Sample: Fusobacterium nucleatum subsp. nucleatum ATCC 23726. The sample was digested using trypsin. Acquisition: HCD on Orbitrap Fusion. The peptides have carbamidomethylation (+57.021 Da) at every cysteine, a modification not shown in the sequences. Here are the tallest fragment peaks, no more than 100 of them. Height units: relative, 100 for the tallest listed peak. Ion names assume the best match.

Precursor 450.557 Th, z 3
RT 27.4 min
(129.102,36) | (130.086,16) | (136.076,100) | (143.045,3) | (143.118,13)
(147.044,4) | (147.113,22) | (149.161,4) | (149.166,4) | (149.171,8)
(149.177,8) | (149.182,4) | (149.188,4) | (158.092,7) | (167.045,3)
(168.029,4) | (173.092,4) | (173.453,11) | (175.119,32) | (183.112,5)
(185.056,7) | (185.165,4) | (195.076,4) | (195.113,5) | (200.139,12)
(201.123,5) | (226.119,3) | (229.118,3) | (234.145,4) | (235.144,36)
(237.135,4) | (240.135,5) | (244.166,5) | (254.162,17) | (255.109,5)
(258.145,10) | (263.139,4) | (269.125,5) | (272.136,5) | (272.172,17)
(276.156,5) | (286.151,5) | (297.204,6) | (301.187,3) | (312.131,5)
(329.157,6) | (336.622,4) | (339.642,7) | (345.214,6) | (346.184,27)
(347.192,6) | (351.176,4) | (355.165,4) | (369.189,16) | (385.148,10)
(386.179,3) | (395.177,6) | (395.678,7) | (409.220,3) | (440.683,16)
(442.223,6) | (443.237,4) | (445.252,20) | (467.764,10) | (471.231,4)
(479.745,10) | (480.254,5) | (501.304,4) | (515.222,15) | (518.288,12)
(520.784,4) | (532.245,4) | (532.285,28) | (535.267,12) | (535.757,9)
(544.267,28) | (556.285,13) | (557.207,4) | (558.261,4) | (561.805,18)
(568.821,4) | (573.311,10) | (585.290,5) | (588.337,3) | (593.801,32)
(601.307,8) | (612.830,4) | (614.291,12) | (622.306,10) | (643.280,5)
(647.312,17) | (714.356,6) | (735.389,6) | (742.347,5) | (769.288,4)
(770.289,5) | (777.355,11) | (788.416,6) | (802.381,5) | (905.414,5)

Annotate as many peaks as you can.
| m/z | ion |
|---|---|
| 175.12 | y1 +R |
| 346.18 | y3 +GN |
| 445.25 | y4 +V |
| 573.31 | y5 +Q |
| 802.38 | y7 +ND |
| 479.75 | y8 2+ +R |
| 544.27 | y9 2+ +E |
| 593.80 | y10 2+ +V |
| 263.14 | b2 +YV |
| 777.36 | b6 |
| 905.41 | b7 +Q |
| 158.09 | y1-NH3 |
| 272.14 | y2-NH3 |
| 329.16 | y3-NH3 |
| 556.29 | y5-NH3 |
| 471.23 | y8-NH3 2+ |
| 535.76 | y9-NH3 2+ |
| 585.29 | y10-NH3 2+ |
| 235.14 | a2 |
| 386.18 | int. RND |
| 515.22 | int. ERND |
| 136.08 | immonium Y |

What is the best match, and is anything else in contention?
YVERNDQVGNR (99%)

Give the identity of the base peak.
The m/z 136.076 peak is immonium Y, meaning the immonium ion of tyrosine.

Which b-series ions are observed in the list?
b2, b6 and b7.

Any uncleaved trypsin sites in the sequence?
Uncut after R4; total 1.